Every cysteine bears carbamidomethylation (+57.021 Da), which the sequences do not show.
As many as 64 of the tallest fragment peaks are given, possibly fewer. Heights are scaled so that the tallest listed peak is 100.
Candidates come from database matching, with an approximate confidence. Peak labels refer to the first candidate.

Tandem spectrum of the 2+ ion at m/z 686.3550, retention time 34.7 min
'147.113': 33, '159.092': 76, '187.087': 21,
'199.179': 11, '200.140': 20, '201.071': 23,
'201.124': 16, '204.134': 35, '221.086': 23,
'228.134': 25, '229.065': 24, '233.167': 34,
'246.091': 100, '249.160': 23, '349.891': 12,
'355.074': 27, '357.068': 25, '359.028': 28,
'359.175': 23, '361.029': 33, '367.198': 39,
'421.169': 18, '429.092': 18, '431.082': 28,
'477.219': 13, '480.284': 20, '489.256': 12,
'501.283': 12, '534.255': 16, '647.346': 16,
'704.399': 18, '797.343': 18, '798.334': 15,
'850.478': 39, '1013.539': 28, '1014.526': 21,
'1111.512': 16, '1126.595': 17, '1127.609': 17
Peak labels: 147.11 (y1) | 204.13 (y2) | 229.07 (b2-NH3) | 246.09 (b2) | 359.18 (b3) | 367.20 (y3) | 421.17 (YEQ internal) | 480.28 (y4) | 534.26 (LYEQ internal) | 704.40 (y6-NH3) | 850.48 (y7) | 1013.54 (y8)
Interpretation: MNLYEQIIYGK
Certainty: very high
Mods: none; Elemental formula: C63H98N14O18S; Calculated mass: 1370.6904 Da; Matched intensity: 40%; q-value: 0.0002; Neutral mass: 1370.695 Da; Residues whose order the peaks leave open: M1-N2, E5-I7

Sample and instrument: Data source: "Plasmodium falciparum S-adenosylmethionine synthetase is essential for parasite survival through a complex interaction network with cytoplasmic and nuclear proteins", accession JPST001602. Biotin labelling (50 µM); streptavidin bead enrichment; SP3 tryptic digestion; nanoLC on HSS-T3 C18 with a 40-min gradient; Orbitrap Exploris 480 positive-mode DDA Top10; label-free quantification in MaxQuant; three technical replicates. Conditions of this sample: organism: Plasmodium falciparum; strain: NF54; extract: streptavidin pull-down of biotinylated proteins; method: nanoLC-MS/MS Orbitrap Exploris 480 DDA positive mode. Protein cleavage by trypsin. The spectra were recorded with HCD fragmentation.